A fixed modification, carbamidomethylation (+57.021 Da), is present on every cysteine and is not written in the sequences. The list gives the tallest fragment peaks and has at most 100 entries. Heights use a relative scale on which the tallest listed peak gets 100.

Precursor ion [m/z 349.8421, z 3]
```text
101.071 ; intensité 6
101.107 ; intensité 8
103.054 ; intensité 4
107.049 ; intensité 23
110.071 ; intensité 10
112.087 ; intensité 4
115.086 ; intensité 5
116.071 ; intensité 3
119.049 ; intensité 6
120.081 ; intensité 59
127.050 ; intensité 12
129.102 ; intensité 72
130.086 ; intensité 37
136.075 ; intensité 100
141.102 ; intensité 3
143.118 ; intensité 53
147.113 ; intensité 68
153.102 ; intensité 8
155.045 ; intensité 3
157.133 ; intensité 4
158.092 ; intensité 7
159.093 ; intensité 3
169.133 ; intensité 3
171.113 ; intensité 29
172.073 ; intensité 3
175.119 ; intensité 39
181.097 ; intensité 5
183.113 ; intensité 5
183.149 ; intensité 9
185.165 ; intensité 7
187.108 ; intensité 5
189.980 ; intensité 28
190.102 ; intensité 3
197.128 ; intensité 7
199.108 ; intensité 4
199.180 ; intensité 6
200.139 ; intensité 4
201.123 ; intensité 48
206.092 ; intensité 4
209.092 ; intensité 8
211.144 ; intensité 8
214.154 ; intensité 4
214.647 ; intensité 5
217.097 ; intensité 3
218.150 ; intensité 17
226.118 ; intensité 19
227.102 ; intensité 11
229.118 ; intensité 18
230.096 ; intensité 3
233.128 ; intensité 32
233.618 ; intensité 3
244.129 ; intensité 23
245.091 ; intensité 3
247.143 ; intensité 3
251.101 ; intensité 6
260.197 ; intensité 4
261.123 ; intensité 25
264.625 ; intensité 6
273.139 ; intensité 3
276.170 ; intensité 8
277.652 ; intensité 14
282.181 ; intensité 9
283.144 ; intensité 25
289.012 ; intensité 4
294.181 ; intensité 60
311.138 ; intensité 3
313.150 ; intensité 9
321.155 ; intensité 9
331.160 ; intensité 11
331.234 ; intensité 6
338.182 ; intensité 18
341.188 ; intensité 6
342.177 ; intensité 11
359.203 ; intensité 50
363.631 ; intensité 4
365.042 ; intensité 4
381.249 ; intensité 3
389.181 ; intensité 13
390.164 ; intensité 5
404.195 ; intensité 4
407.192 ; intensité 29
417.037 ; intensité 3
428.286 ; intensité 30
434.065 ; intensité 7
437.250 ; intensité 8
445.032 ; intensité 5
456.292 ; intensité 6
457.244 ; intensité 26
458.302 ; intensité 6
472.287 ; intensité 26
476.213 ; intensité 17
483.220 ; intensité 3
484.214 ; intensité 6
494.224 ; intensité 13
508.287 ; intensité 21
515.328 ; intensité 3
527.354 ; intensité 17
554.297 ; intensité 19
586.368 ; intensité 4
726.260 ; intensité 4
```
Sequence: KDYSPYFK
Reliability: 0.99
Calculated monoisotopic mass: 1046.5073 Da
Matched intensity: 42%
Cleavages seen: 6 of 7
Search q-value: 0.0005
Observed mass: 1046.504 Da
Residues the ladder does not order: K1-D2
Annotated peaks:
101.107,a1
120.081,immonium F
129.102,y1-H2O
130.086,y1-NH3
136.075,immonium Y
147.113,y1
226.118,b2-H2O
227.102,b2-NH3
244.129,b2
276.170,y2-H2O
277.652,y4++
294.181,y2
389.181,b3-H2O
390.164,b3-NH3
407.192,b3
457.244,y3
476.213,b4-H2O
494.224,b4
554.297,y4

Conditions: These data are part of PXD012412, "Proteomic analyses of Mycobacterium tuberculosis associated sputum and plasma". Organisms in this study: Mycobacterium tuberculosis and Homo sapiens. Proteins digested by filter-aided sample preparation (FASP) with trypsin; shotgun LC-MS/MS on an Ultimate 3000 nano-LC coupled to a Q Exactive mass spectrometer, data-dependent acquisition. Sample conditions: extract: FASP tryptic digest. Digestion: trypsin. Instrument used: Q Exactive. Fragmentation used: HCD.